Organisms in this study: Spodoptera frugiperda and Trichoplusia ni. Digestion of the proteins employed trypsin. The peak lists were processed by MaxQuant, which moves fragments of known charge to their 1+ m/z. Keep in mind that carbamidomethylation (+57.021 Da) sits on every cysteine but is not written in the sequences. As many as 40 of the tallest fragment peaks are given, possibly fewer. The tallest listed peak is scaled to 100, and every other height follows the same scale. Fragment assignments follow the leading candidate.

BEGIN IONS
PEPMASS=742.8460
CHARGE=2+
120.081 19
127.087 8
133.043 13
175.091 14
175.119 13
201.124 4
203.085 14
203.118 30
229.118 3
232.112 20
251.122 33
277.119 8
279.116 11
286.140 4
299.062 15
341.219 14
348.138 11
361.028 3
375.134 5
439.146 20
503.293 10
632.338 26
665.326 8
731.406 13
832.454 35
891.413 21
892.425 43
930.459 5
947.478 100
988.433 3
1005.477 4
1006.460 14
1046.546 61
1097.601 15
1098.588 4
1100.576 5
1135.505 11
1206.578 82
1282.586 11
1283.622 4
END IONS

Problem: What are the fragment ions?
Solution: y8 at 947.478; y10 at 1206.578; y9 at 1046.546; y7 at 832.454; a2 at 251.122; y5 at 632.338; b3 at 439.146; imm. F at 120.081; y1 at 175.119; imm. C(cam) at 133.043; y6 at 731.406; b2 at 279.116; y4 at 503.293; y8-NH3 at 930.459; int. CVD at 375.134; int. TV at 201.124; int. VE at 229.118

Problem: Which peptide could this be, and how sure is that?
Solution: FMCVDTVEQSIR
Certainty: confident